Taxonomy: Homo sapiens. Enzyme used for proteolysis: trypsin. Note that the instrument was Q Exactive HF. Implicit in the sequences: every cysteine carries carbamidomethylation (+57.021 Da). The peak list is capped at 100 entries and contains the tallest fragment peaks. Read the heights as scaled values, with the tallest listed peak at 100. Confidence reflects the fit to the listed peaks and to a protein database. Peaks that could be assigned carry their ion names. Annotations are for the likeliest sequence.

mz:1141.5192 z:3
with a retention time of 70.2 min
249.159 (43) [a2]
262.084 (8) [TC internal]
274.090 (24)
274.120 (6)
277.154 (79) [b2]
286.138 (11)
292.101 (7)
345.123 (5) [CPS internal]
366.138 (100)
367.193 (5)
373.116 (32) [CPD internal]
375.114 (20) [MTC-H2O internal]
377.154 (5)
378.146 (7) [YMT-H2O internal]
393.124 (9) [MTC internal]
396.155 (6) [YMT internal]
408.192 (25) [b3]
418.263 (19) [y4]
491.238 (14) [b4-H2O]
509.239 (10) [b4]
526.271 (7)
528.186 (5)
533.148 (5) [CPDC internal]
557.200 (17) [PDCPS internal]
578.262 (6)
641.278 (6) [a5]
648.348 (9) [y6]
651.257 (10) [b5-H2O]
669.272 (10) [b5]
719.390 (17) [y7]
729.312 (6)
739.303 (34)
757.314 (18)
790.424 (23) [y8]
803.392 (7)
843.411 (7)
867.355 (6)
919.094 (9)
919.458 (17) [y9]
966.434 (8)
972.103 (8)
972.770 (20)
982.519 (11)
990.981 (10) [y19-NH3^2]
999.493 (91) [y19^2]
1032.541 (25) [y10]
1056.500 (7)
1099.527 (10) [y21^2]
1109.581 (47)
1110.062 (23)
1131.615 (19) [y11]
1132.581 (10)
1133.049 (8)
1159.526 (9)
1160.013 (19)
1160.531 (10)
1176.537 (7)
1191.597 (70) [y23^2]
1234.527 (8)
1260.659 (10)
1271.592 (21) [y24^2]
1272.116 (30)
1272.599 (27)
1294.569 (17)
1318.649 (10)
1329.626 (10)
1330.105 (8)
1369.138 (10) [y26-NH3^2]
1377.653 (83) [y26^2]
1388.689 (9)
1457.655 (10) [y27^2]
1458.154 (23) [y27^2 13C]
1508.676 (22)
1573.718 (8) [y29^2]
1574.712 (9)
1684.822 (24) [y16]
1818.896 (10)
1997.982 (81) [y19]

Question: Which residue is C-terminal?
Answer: Lysine (K).

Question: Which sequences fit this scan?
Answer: IYMTCPDCPSSIPTDSSNHQVLEAATESLAK (99%)

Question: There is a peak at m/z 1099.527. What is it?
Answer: Ion y21^2 is the peak at m/z 1099.527: the last 21 residues (SIPTDSSNHQVLEAATESLAK), charge 2+.

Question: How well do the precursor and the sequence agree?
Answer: Theoretical m/z = 1141.5231, thus error = -3.5 ppm.

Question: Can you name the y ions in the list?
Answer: y4, y6, y7, y8, y9, y10, y11, y16, y19, y21, y23, y24, y26, y27 and y29.